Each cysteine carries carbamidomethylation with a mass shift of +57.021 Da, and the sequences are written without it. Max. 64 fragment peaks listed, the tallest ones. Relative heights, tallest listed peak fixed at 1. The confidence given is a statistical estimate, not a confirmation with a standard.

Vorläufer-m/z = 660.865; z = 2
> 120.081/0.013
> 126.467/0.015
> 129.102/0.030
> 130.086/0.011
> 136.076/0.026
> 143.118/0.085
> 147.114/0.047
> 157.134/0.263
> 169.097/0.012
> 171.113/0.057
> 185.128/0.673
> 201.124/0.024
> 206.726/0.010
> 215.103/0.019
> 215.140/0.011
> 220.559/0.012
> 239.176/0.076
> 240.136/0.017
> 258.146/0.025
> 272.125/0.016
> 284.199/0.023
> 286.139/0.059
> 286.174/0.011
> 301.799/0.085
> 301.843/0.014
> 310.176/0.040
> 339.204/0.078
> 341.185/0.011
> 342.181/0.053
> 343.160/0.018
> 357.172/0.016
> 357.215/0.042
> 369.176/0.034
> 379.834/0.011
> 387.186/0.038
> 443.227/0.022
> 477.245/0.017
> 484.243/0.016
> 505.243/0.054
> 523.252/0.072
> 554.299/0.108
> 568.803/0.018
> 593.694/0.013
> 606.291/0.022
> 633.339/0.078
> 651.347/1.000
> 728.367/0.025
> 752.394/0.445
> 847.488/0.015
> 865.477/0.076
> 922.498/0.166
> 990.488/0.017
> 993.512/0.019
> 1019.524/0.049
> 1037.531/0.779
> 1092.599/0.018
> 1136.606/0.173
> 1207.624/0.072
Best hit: IAVN(deam)GITPPFYK
Posterior probability: 0.99
Alternatives: nothing close
Formula: C64H97N13O17
Monoisotopic mass: 1319.7125 Da
Share of listed intensity explained: 85%
Species: Sordaria macrospora
Measured neutral mass: 1319.715 Da
Ions assigned: {"120.081": "imm. F", "129.102": "y1-H2O", "130.086": "y1-NH3", "136.076": "imm. Y", "143.118": "int(AV-CO)", "147.114": "y1", "157.134": "a2", "171.113": "int(AV)", "185.128": "b2", "215.103": "int(VN(deam))", "215.140": "int(IT)", "272.125": "int(VN(deam)G)", "284.199": "b3", "286.139": "int(AVN(deam))", "310.176": "y2", "342.181": "int(PPF)", "343.160": "int(AVN(deam)G)", "387.186": "int(N(deam)GIT)", "443.227": "int(TPPF)", "505.243": "int(PPFY)", "554.299": "y4", "568.803": "y10++", "651.347": "y5", "752.394": "y6", "847.488": "y7-H2O", "865.477": "y7", "922.498": "y8", "1019.524": "y9-H2O", "1037.531": "y9", "1136.606": "y10", "1207.624": "y11"}

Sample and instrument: Source organism: Sordaria macrospora. Protease: trypsin.